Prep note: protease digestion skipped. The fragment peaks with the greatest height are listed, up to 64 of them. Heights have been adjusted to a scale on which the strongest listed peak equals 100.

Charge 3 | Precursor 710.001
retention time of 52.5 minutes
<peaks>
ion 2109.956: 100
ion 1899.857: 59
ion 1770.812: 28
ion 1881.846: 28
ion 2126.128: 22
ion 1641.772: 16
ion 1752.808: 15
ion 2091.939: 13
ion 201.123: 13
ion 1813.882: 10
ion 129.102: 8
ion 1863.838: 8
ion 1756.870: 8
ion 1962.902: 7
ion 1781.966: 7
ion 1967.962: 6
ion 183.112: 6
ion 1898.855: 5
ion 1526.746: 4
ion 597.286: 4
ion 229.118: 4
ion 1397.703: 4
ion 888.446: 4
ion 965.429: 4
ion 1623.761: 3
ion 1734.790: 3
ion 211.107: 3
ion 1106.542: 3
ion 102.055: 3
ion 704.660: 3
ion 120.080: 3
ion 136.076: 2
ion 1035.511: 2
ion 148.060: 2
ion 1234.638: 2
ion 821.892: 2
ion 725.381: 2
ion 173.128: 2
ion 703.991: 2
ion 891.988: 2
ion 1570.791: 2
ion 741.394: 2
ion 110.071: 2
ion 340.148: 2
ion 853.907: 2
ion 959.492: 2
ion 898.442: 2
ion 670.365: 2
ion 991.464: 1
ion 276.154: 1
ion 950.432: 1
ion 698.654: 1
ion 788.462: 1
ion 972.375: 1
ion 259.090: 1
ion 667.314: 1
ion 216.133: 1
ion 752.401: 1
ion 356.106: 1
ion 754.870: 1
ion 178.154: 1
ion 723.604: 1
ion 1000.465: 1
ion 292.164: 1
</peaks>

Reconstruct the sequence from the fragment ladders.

Precursor record: m/z 710.001 | charge 3+ | neutral mass 2126.981 Da.

y-ion ladder, read starting at the C-terminus, from H2O plus a proton (19.018):
y1 148.060: +129.042 = E
y2 276.154: +128.094 = K
y? 597.286: +321.132 = a gap that this step does not resolve
y? 725.381: +128.095 = K
y? 888.446: +163.065 = Y
y? 1035.511: +147.065 = F
y? 1106.542: +71.031 = A
y? 1234.638: +128.096 = K
y? 1397.703: +163.065 = Y
y? 1526.746: +129.043 = E
y? 1641.772: +115.026 = D
y? 1770.812: +129.040 = E
y? 1899.857: +129.045 = E
What remains between the final y ion and the whole peptide (MH+)? 228.13 = a gap that this step does not resolve

What the steps support is {228.13}EEDEYKAFYK{321.132}KE; they leave the rest open.

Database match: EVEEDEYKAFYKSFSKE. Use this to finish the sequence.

228.13: EV, 228.111 by calculation
321.132: SFS, 321.132 by calculation
Its calculated mass is 2126.968 Da, and the precursor gives 2126.981.

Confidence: very strong, 99%
Interpreted peaks: 148.060 [y1]; 276.154 [y2]; 597.286 [y5]; 725.381 [y6]; 888.446 [y7]; 1035.511 [y8]; 1106.542 [y9]; 1234.638 [y10]; 1397.703 [y11]; 1526.746 [y12]; 1641.772 [y13]; 1770.812 [y14]; 1899.857 [y15]; 950.432 [y15++]; 229.118 [b2]; 754.870 [y12-H2O++]; 1623.761 [y13-H2O]; 1752.808 [y14-H2O]; 1881.846 [y15-H2O]; 211.107 [b2-H2O]; 340.148 [b3-H2O]; 1962.902 [b16-H2O]; 102.055 [a1]; 201.123 [a2]; 703.991 [precursor-H2O+++]; 216.133 [KS internal]; 259.090 [EE internal]; 292.164 [YK internal]; 120.080 [imm F]; 136.076 [imm Y]